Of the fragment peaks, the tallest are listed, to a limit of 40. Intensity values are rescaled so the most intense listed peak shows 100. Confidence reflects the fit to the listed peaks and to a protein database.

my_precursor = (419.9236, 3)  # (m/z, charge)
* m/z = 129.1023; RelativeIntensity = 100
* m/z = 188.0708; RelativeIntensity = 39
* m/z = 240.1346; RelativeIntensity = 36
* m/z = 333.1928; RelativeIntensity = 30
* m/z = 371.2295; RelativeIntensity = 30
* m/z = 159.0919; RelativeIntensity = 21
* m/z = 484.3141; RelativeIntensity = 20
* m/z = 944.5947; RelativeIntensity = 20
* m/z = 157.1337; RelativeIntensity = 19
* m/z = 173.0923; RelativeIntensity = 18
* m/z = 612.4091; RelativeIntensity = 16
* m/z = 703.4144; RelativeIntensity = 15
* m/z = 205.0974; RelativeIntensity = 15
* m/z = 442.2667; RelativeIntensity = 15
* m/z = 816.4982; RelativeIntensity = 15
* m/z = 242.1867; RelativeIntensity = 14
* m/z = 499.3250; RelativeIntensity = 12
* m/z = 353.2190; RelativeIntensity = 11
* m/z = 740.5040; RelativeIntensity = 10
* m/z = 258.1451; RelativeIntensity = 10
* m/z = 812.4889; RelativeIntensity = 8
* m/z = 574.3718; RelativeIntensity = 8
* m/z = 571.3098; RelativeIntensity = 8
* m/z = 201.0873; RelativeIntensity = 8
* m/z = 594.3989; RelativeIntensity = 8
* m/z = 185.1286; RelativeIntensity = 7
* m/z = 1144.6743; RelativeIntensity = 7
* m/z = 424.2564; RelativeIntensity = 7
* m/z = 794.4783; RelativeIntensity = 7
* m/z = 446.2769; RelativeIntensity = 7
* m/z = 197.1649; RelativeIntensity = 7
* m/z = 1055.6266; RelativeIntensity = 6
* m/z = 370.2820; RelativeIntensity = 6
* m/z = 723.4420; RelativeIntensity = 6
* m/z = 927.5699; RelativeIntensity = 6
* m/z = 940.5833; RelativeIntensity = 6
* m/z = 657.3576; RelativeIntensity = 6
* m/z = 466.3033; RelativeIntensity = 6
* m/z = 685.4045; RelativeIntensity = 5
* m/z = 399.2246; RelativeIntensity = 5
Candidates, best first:
1. LAEKIEKIKW - confident
Molecular formula: C60H100N14O15; Error: -0.2 ppm; Share of listed intensity explained: 50%; Cleavages seen: 9 of 9; Protein match: Sphingosine-1-phosphate lyase (spl-1, Q9Y194); Organism: Caenorhabditis elegans; Observed mass: 1256.749 Da; Peptide ends: one end was not made by the enzyme
Ions assigned: y2 = 333.1928, internal EKI = 371.2295, immonium W = 159.0919, internal IEKI = 484.3141, y7 = 944.5947, a2 = 157.1337, y5 = 703.4144, y1 = 205.0974, b4 = 442.2667, y6 = 816.4982, internal KIEK = 499.3250, internal EKI-H2O = 353.2190, b7 = 812.4889, y4 = 574.3718, b2 = 185.1286, y9 = 1144.6743, b4-H2O = 424.2564, b7-H2O = 794.4783, y3 = 446.2769, y8-H2O = 1055.6266, internal KIK = 370.2820, y7-NH3 = 927.5699, y5-H2O = 685.4045

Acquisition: This one is from Caenorhabditis elegans. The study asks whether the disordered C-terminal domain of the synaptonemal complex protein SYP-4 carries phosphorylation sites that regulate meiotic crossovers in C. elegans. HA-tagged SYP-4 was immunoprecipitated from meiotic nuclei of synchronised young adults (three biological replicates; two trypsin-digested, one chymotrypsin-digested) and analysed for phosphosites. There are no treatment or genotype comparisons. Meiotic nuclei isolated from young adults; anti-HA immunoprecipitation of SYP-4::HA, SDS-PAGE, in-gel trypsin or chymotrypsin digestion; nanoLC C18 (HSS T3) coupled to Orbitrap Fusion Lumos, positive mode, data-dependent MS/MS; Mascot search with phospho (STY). The sample: strain: syp-4::ha(ie29); gfp::cosa-1(meIs8); genotype: HA-tagged SYP-4, GFP-tagged COSA-1; material: meiotic nuclei from germline; time: young adult (48 hours after L1); medium: peptone-enriched nematode growth medium with E. coli OP50; treatment: bait: anti-HA antibody (SYP-4::HA); extract: anti-HA immunoprecipitation, in-gel digestion. Cleavage enzyme: chymotrypsin.